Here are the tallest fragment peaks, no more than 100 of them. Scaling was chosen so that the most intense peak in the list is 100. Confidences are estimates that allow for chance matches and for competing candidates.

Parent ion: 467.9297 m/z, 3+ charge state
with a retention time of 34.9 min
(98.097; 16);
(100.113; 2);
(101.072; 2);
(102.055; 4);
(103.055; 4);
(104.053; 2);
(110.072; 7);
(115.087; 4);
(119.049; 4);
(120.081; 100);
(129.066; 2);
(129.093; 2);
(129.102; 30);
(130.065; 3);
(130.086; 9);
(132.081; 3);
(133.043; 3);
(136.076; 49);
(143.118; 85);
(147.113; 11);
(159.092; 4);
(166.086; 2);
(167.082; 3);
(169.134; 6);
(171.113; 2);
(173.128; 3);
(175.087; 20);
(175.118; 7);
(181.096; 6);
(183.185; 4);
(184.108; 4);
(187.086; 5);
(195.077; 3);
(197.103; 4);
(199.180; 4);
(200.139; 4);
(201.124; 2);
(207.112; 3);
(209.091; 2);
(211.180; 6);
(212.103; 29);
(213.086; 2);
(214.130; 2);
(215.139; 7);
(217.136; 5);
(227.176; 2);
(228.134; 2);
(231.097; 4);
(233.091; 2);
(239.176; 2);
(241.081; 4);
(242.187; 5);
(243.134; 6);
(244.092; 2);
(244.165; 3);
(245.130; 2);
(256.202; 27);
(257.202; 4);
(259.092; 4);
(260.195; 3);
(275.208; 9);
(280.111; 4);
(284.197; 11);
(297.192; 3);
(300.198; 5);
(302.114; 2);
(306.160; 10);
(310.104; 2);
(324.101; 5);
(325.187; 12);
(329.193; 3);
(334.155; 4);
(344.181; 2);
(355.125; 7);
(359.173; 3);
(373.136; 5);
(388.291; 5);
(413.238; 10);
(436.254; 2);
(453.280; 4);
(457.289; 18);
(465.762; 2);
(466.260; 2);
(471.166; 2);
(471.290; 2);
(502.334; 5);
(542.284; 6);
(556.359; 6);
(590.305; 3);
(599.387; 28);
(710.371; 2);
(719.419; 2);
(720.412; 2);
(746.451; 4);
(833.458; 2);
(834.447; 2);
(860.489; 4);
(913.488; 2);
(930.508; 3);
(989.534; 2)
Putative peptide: [Carbamidomethyl]-IIEENFPNIKK
Estimated confidence: leaning, 70%
Lower-ranked matches: [Carbamidomethyl]-IIEENFPNLKK (doubtful, 15%)
Mass alone cannot separate the I and L versions.
Measured neutral mass: 1400.767 Da
Peaks accounted for for the first candidate:
m/z 147.113: y1
m/z 275.208: y2
m/z 388.291: y3
m/z 502.334: y4
m/z 599.387: y5
m/z 300.198: y5++
m/z 746.451: y6
m/z 860.489: y7
m/z 989.534: y8
m/z 171.113: b1
m/z 284.197: b2
m/z 413.238: b3
m/z 542.284: b4
m/z 129.102: y1-H2O
m/z 130.086: y1-NH3
m/z 143.118: a1
m/z 256.202: a2
m/z 184.108: int. PN-CO
m/z 200.139: int. NI-CO
m/z 212.103: int. PN
m/z 215.139: int. IE-CO
m/z 228.134: int. NI
m/z 231.097: int. EE-CO
m/z 241.081: int. EE-H2O
m/z 242.187: int. IK
m/z 243.134: int. IE
m/z 244.092: int. EN
m/z 245.130: int. FP
m/z 259.092: int. EE
m/z 325.187: int. PNI
m/z 355.125: int. EEN-H2O
m/z 359.173: int. NFP
m/z 373.136: int. EEN
m/z 453.280: int. PNIK
m/z 102.055: imm(E)
m/z 120.081: imm(F)

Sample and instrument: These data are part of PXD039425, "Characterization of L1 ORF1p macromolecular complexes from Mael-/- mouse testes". This sample is of Mus musculus origin. The study characterises proteins bound to LINE-1 ORF1p in testes of piRNA-deficient Maelstrom null mice, where ORF1p forms cytoplasmic aggregates in spermatocytes. Anti-ORF1p co-immunoprecipitations were compared with beads-only and IgG isotype controls in two independent experiments. The design also includes higher-stringency washes (300 mM KCl) and RNase treatment of extracts before immunoprecipitation. Sample details: strain: C57BL/6; material: testis extract; genotype: Mael knockout; time: 3 months of age; treatment: anti-ORF1p immunoprecipitation; rnase treatment: RNase A, T1 and I. Proteins were subjected to digestion with trypsin. The spectra come from Q Exactive, and fragmentation was by HCD.